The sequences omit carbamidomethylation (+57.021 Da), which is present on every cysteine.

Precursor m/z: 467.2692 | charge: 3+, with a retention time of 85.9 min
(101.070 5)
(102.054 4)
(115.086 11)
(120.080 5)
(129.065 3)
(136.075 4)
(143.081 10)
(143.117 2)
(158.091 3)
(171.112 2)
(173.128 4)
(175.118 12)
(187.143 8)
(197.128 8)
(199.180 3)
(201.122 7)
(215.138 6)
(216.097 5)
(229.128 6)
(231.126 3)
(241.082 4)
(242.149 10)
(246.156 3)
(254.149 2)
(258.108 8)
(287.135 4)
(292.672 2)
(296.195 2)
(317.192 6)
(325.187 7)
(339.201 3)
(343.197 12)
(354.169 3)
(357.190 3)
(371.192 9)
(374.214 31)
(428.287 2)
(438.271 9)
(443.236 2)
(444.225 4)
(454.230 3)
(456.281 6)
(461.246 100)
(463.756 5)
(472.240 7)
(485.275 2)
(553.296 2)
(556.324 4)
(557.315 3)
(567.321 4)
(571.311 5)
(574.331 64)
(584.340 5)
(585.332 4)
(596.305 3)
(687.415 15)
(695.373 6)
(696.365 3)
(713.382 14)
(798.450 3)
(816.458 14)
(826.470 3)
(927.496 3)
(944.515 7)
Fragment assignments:
  175.118 y1
  246.156 y2
  317.192 y3
  374.214 y4
  461.246 y5
  231.126 y5(2+)
  574.331 y6
  687.415 y7
  816.458 y8
  944.515 y9
  143.081 b2
  242.149 b3
  343.197 b4
  456.281 b5
  584.340 b6
  713.382 b7
  826.470 b8
  158.091 y1-17
  229.128 y2-17
  357.190 y4-17
  443.236 y5-18
  444.225 y5-17
  556.324 y6-18
  798.450 y8-18
  927.496 y9-17
  463.756 y9-18(2+)
  571.311 y11-17(2+)
  325.187 b4-18
  438.271 b5-18
  695.373 b7-18
  115.086 a2
  428.287 a5
  129.065 int(GA)
  143.117 int(AV-28)
  171.112 int(AV)
  173.128 int(VT-28)
  187.143 int(TL-28)
  197.128 int(TL-18)
  201.122 int(VT)
  215.138 int(TL)
  216.097 int(SGA)
  258.108 int(QE)
  287.135 int(SGAA)
  371.192 int(LQE)
  472.240 int(TLQE)
  101.070 immonium Q
  102.054 immonium E
Potential peptides:
1) AAVTLQEIISGAAR: 99%
Chemical formula: C60H106N18O20
Error: +1.9 ppm
Explained intensity: 90%
Protein match: Transmembrane protein (TGME49_289380, S8F388)
Protein positions: 317-330
Neutral mass: 1398.786 Da

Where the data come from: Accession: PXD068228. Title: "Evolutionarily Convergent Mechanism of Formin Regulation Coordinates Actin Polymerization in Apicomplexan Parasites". Biological source: Toxoplasma gondii ME49. Sample details: strain: ME49; extract: in-gel tryptic digest. Digest: trypsin. The measurements were made on Orbitrap Eclipse.